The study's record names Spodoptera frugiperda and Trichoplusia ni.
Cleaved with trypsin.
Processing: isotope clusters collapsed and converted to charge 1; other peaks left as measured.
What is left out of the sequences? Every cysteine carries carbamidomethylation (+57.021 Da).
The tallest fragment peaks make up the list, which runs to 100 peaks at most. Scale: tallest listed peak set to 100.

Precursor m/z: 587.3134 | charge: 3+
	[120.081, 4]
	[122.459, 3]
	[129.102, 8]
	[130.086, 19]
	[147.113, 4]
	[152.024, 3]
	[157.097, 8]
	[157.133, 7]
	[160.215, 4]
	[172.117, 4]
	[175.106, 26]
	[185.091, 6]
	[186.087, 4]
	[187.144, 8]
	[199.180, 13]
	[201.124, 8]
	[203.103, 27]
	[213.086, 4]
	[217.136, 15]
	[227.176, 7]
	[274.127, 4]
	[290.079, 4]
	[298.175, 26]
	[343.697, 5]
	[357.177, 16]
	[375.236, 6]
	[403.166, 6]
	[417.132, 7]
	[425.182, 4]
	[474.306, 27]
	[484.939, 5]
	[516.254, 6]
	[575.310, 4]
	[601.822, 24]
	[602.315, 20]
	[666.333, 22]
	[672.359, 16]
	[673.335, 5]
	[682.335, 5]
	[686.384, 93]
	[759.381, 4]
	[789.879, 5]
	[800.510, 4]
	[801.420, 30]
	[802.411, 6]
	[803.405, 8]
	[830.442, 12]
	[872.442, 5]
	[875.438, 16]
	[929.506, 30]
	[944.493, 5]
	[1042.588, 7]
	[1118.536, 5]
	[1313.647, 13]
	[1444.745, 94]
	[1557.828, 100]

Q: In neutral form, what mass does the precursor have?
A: 1758.918 Da, from (m/z − 1.00728) × 3.

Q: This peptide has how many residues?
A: Length: 15 residues.

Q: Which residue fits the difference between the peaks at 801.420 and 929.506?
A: The spacing comes out at 128.086. That corresponds to lysine (K), residue mass 128.095.

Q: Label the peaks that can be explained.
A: y3+ +SIR at 375.236 | y4+ +V at 474.306 | y6+ +PD at 686.384 | y6++ at 343.697 | y7+ +D at 801.420 | y8+ +K at 929.506 | y9+ +L at 1042.588 | y10++ +C at 601.822 | y11++ +E at 666.333 | y12+ +L at 1444.745 | y13+ +I at 1557.828 | b2+ +TT at 203.103 | y11-H2O+ at 1313.647 | b2-H2O+ at 185.091 | b3-H2O+ at 298.175 | a2+ at 175.106 | internal-IL-CO at 199.180 | internal-SI at 201.124 | internal-DP at 213.086 | internal-IL at 227.176 | internal-EC at 290.079 | internal-LEC at 403.166

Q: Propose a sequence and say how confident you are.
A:
  TTILECLKDPDVSIR (firm, 99%)

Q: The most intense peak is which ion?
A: Assignment for m/z 1557.828: y13+, i.e. the last 13 residues (ILECLKDPDVSIR), charge 1+.

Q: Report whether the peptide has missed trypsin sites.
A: The count is 1, after K8.